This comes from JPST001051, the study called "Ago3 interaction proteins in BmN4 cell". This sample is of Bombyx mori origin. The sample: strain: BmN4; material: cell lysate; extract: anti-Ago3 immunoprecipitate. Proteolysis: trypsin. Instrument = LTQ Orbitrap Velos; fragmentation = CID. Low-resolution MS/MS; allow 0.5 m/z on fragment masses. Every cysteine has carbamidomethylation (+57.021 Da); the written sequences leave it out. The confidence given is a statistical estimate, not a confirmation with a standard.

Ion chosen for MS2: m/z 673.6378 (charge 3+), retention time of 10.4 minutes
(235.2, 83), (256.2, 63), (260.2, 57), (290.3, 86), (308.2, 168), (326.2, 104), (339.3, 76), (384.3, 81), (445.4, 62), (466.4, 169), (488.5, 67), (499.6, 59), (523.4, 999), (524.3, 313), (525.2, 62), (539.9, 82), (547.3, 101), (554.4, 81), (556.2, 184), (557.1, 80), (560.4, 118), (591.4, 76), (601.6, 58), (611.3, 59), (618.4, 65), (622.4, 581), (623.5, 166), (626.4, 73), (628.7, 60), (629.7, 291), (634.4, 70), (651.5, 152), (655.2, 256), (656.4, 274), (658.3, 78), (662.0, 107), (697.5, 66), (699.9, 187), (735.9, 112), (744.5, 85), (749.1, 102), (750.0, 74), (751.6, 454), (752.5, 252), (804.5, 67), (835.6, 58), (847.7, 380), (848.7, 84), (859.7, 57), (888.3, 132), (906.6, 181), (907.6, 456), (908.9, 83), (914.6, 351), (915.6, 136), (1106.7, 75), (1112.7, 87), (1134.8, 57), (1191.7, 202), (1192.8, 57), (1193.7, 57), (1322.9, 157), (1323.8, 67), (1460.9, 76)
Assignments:
308.2: b3-H2O
326.2: b3
466.4: y4
523.4: y5
524.3: y5 isotope
560.4: b5
611.3: y16+++
622.4: y6
623.5: y6 isotope
662.0: y12++
697.5: b6
749.1: b13++
751.6: y7
752.5: y7 isotope
847.7: y15++
914.6: y8
915.6: y8 isotope
1134.8: y10
1191.7: y11
1192.8: y11 isotope
1322.9: y12
1323.8: y12 isotope
Sequence: STHPHHMGGYYEVGYGAR 0.99
Modifications: none | Chemical formula: C89H123N27O26S | Calculated mass: 2017.8853 Da | Precursor mass error: +3.1 ppm | Bond coverage: 11 of 17 | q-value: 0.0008 | Neutral mass: 2017.892 Da | Residues whose order the peaks leave open: S1-T2, P4-H5, G9-Y10, Y15-R18